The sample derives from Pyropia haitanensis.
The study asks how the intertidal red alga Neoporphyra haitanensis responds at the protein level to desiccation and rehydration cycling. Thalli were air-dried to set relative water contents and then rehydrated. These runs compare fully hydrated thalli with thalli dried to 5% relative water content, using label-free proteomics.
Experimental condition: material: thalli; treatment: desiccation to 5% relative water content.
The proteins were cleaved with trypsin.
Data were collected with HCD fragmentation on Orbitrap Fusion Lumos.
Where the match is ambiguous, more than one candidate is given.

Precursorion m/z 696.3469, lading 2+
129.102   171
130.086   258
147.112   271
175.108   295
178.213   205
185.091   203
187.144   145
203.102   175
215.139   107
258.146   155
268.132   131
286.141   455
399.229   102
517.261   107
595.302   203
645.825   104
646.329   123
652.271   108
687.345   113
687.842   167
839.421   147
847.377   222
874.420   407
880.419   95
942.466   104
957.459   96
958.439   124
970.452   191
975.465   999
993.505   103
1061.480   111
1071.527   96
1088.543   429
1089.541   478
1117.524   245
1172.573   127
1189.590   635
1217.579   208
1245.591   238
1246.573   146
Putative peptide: TTTITGLEMFQK with a sodium ion in place of a proton (+21.982 Da); the site is not settled - 0.90
Precursor neutral mass: 1390.679 Da
Peak labels: [(147.112, "y1 +K"), (874.420, "y7"), (975.465, "y8 +T"), (1088.543, "y9 +I"), (1189.590, "y10 +T"), (595.302, "y10^2+"), (645.825, "y11^2+ +T"), (203.102, "b2 +TT"), (839.421, "b8"), (970.452, "b9 +M"), (1117.524, "b10 +F"), (1245.591, "b11 +Q"), (129.102, "y1-18"), (130.086, "y1-17"), (258.146, "y2-17"), (957.459, "y8-18"), (958.439, "y8-17"), (1071.527, "y9-17"), (1172.573, "y10-17"), (185.091, "b2-18"), (286.141, "b3-18"), (399.229, "b4-18"), (175.108, "a2"), (942.466, "a9"), (687.345, "parent-18^2+"), (687.842, "parent-17^2+"), (187.144, "int(TI-28)"), (215.139, "int(TI)"), (646.329, "y11^2+ M+1"), (1089.541, "y9 M+1")]